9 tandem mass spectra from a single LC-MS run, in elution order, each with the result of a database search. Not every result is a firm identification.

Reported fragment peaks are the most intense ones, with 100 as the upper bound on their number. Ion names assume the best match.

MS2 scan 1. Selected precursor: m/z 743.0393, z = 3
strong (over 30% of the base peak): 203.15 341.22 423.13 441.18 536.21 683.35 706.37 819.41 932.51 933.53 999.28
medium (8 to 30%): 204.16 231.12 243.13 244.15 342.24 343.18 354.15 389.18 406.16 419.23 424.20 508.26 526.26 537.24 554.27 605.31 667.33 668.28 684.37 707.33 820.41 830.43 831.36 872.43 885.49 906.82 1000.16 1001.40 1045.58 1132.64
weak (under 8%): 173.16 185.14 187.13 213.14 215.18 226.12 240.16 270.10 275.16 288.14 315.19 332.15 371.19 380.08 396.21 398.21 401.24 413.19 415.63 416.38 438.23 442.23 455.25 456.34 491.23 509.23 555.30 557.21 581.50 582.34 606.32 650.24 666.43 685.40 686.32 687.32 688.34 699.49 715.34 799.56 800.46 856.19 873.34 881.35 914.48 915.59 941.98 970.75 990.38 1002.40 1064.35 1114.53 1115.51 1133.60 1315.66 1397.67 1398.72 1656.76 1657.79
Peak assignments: 244.15: y2 +PK, 341.22: y3 +P, 455.25: y4 +N, 683.35: y6 +PM, 799.56: y14^2, 856.19: y15^2 +L, 906.82: y16^2 +T, 941.98: y17^2 +A, 970.75: y18^2 +G, 999.28: y19^2 +G, 231.12: b2 +TE, 288.14: b3 +G, 226.12: y2-18, 438.23: y4-17, 213.14: b2-18, 270.10: b3-18, 398.21: b5-18, 203.15: a2, 1045.58: a11, 830.43: y7 or b9, 684.37: y6 13C
Assignment: TEGGATLTVKDD(-h2o)QVFPMNPPK
ID confidence: 60%
Other contenders: TEGGATLTVKD(-h2o)DQVFPMNPPK (20%); TEGGATLT(-h2o)VKDDQVFPMNPPK (10%); none of these (10%)
Too few site-determining ions to place the modification firmly.

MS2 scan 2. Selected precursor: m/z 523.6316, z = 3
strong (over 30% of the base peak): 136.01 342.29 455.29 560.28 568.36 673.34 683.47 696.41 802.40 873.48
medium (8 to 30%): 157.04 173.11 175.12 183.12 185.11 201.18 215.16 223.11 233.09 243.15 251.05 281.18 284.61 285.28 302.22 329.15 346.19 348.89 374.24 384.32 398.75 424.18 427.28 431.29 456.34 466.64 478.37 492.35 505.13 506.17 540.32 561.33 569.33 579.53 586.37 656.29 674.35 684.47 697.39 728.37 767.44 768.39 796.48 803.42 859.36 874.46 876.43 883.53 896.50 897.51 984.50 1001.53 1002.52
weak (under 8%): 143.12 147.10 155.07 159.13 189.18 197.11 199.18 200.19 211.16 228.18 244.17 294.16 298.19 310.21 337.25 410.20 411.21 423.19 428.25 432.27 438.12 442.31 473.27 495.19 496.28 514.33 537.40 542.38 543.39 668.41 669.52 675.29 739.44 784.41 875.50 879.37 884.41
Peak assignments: 189.18: y1 +R(me), 302.22: y2 +L, 431.29: y3 +E, 560.28: y4 +E, 673.34: y5 +I, 337.25: y5^2, 802.40: y6 +E, 873.48: y7 +A, 1001.53: y8 +Q, 228.18: b2 +RA, 342.29: b3 +N, 455.29: b4 +L, 568.36: b5 +L, 696.41: b6 +Q, 348.89: b6^2, 767.44: b7 +A, 384.32: b7^2, 896.50: b8 +E, 542.38: y4-18, 784.41: y6-18, 984.50: y8-17, 211.16: b2-17, 427.28: a4, 540.32: a5, 432.27: y3 13C, 456.34: b4 13C, 561.33: y4 13C, 569.33: b5 13C, 674.35: y5 13C, 697.39: b6 13C, 768.39: b7 13C, 803.42: y6 13C, 874.46: y7 13C, 897.51: b8 13C, 1002.52: y8 13C
Assignment: RANLLQAEIEELR(me)
ID confidence: 75%
Other contenders: RANLLQAEIEE(me)LR (5%); none of these (20%)
Too few site-determining ions to place the modification firmly.

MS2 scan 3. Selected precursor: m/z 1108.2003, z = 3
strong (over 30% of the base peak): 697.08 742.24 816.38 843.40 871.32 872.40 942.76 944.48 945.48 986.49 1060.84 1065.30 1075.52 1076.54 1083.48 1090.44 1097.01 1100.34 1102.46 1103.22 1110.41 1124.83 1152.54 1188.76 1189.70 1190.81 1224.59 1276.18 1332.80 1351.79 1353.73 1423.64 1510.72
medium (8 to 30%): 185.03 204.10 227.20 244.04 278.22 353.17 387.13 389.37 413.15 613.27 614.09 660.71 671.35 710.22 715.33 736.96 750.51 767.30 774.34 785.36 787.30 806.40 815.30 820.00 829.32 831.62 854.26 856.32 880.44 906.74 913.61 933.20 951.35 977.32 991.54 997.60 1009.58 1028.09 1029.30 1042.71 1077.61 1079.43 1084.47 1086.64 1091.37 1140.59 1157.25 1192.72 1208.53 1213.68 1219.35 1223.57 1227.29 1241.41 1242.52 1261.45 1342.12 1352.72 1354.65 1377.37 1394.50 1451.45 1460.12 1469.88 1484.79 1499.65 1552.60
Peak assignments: none made
Assignment: none found

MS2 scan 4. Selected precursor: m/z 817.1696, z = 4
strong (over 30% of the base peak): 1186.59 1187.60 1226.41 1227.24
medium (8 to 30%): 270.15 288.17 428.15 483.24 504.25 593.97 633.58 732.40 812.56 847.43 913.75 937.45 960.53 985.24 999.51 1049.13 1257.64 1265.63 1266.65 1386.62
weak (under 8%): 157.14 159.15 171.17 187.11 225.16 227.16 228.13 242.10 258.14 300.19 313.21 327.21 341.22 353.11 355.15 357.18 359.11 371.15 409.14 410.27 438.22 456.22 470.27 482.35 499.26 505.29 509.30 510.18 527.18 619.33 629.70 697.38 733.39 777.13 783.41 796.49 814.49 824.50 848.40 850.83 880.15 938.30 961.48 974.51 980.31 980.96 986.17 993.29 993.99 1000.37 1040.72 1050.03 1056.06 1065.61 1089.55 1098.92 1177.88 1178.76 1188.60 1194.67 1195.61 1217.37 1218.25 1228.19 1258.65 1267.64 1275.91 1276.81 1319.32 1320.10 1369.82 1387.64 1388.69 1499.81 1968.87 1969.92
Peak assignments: 288.17: y2 +LR, 504.25: y4 +SE, 619.33: y5 +D, 732.40: y6 +L, 847.43: y7 +D, 960.53: y8 +L, 1089.55: y9 +E, 1186.59: y10 +P, 593.97: y10^2, 1257.64: y11 +A, 1386.62: y12 +E, 1499.81: y13 +L, 985.24: y17^2, 1049.13: y18^2 +K, 1226.41: y22^2, 1275.91: y23^2 +V, 1319.32: y24^2 +S, 1369.82: y25^2 +T, 913.75: y25^3, 937.45: y26^3 +A, 999.51: y28^3 +GE, 270.15: b3 +VGL, 327.21: b4 +G, 456.22: b5 +E, 527.18: b6 +A, 438.22: b5-18, 509.30: b6-18, 796.49: b9-18, 242.10: a3, 428.15: a5, 499.26: a6, 812.56: precursor-18^4, 505.29: y4 13C, 733.39: y6 13C, 848.40: y7 13C, 961.48: y8 13C, 1187.60: y10 13C, 1258.65: y11 13C, 1387.64: y12 13C
Assignment: VGLGEATSVPGTVKPEDKLEAPELDLDSELR with an M+1 precursor
ID confidence: 45%
Other contenders: none of these (55%)

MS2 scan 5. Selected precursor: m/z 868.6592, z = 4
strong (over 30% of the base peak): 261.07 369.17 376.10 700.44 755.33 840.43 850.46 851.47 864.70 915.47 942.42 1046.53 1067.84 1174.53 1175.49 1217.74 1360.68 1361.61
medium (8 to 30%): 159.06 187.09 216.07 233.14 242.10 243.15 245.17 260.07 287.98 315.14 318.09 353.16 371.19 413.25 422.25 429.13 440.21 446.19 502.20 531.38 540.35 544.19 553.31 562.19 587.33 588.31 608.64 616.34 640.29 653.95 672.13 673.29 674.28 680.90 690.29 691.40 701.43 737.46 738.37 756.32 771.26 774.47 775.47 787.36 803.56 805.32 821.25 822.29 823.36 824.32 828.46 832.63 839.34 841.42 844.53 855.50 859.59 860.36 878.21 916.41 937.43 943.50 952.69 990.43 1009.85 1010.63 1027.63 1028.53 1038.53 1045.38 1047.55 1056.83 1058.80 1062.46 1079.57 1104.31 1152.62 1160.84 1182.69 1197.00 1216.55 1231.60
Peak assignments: none made
Assignment: none found

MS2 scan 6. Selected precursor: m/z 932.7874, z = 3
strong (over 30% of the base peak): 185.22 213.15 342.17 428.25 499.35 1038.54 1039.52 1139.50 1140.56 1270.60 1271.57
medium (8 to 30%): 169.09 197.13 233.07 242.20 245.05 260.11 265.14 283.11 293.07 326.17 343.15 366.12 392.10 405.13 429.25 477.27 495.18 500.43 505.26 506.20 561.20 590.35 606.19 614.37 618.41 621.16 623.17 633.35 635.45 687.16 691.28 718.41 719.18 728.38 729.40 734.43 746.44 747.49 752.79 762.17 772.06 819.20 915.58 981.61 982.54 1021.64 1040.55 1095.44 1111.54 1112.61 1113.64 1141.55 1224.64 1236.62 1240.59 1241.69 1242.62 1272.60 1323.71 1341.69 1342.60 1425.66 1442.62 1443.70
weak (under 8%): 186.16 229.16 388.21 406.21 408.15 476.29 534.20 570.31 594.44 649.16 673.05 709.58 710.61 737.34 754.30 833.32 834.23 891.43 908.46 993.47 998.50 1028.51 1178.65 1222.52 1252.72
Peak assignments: none made
Assignment: no peptide assigned

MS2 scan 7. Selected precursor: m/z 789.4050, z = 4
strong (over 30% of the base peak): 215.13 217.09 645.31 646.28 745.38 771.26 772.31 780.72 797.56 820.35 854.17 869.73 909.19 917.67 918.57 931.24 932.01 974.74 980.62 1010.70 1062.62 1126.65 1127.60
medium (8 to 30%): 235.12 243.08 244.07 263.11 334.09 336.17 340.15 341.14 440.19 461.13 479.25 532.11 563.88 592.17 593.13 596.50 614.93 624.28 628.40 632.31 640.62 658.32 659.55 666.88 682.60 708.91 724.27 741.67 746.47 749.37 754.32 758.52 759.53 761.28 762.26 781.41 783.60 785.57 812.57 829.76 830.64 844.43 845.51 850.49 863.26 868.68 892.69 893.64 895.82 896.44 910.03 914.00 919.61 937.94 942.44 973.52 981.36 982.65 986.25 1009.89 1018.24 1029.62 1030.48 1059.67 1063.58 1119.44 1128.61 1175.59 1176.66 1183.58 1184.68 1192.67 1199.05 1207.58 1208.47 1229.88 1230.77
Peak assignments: 645.31: y5, 758.52: y6 +I, 942.44: y8 +LA, 1029.62: y9 +S, 1126.65: y10 +P, 797.56: y14^2, 854.17: y15^2 +L, 974.74: y17^2 +IQ, 1059.67: y19^2 +VA, 1229.88: y22^2 +PDK, 820.35: y22^3, 931.24: y25^3 +DAF, 217.09: b2 +TN(deam), 479.25: b4 +FD, 1207.58: b11, 781.41: b14^2 +IQL, 1199.05: b22^2, 461.13: b4-18, 1119.44: b10-17, 336.17: a3, 532.11: b5-18 or y14^3, 909.19: b8 or y16-18^2, 1127.60: y10 13C
Assignment: TN(deam)FDAFPDKVAIQLNDTHPSLAIPELMR
ID confidence: 90%
Other contenders: -

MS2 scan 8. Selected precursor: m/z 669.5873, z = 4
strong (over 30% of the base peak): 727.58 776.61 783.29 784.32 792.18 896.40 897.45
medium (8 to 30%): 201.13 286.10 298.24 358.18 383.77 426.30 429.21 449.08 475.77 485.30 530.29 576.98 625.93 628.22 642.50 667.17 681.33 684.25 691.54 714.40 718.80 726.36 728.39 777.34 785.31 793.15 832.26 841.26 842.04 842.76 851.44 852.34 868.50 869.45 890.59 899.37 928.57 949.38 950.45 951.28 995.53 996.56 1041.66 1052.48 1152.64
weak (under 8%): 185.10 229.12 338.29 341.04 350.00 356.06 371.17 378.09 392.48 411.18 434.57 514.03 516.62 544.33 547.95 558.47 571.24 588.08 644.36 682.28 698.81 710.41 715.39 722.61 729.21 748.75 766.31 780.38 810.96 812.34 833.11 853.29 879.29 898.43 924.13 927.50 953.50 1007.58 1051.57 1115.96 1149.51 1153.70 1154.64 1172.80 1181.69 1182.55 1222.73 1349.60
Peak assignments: 628.22: y5, 371.17: y6^2 +I, 812.34: y7 +A, 949.38: y8 +H, 1149.51: y10 +TV, 691.54: y12^2 +MT, 776.61: y14^2 +GL, 890.59: y16^2 +VE, 726.36: b6, 783.29: b7 +G, 896.40: b8 +I, 449.08: b8^2, 995.53: b9 +V, 1181.69: b11 +EG, 358.18: y3-98, 429.21: y4-98, 530.29: y5-98, 714.40: y7-98, 851.44: y8-98, 426.30: y8-98^2, 1051.57: y10-98, 1152.64: y11-98, 576.98: y11-98^2, 642.50: y12-98^2, 698.81: y13-98^2, 727.58: y14-98^2, 792.18: y15-98^2, 766.31: b7-17, 879.29: b8-17, 185.10: a2, 625.93: y11^2 or y17-18^3, 841.26: y15^2 or y16-98^2, 784.32: b7 13C, 852.34: y8-98 13C, 897.45: b8 13C, 996.56: b9 13C, 1153.70: y11-98 13C
Assignment: VIHDNFGIVEGLMTTVHAITAT(ph)QK
ID confidence: 75%
Other contenders: VIHDNFGIVEGLMTTVHAIT(ph)ATQK (15%)
Too few site-determining ions to place the modification firmly.

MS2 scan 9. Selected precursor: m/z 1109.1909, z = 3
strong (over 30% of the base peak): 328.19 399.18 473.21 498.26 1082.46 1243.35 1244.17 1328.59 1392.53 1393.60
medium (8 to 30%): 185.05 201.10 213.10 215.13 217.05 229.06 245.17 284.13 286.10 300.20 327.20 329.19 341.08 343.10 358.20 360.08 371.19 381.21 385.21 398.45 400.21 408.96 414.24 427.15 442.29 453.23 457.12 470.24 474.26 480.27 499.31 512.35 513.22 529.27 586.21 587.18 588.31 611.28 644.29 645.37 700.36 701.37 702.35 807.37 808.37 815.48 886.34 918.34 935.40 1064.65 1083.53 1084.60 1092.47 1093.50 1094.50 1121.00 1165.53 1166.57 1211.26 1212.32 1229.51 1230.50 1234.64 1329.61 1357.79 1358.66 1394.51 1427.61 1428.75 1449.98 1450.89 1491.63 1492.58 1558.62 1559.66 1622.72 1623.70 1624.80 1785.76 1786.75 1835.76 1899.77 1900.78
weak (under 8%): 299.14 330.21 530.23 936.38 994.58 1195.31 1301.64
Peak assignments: 341.08: y3 +HGK, 442.29: y4 +T, 529.27: y5 +S, 644.29: y6 +D, 807.37: y7 +Y, 935.40: y8 +Q, 1082.46: y9 +F, 1229.51: y10 +M(ox), 1392.53: y11 +Y, 1491.63: y12 +V, 1622.72: y13 +M, 1785.76: y14 +Y, 1899.77: y15 +N, 1064.65: y17^2 +DL, 1121.00: y18^2 +I, 1243.35: y20^2 +PF, 1357.79: y22^2 +ND, 1449.98: y24^2 +AI, 215.13: b2 +VD, 328.19: b3 +I, 427.15: b4 +V, 498.26: b5 +A, 611.28: b6 +I, 918.34: y8-17, 480.27: b5-18, 300.20: a3, 470.24: a5, 499.31: b5 13C, 530.23: y5 13C, 808.37: y7 13C, 936.38: y8 13C, 1083.53: y9 13C, 1230.50: y10 13C, 1393.60: y11 13C, 1492.58: y12 13C, 1623.70: y13 13C, 1786.75: y14 13C, 1900.78: y15 13C
Assignment: VDIVAINDPFIDLNYMVYM(ox)FQYDSTHGK with an M+1 precursor
ID confidence: 90%
Other contenders: -

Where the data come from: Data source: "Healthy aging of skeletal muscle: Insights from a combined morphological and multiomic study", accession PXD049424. Sample source (organism): Homo sapiens. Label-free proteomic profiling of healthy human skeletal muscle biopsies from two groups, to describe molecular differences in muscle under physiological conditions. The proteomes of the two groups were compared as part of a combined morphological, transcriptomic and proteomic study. The sample: material: skeletal muscle biopsy; clinical group: healthy (no neuromuscular disorder); extract: whole tissue protein lysate, tryptic digest. Digestion protease: trypsin. The measurements used Orbitrap Fusion Lumos as the mass spectrometer and HCD for fragmentation. Fragment masses are of low resolution, good to about 0.5 m/z.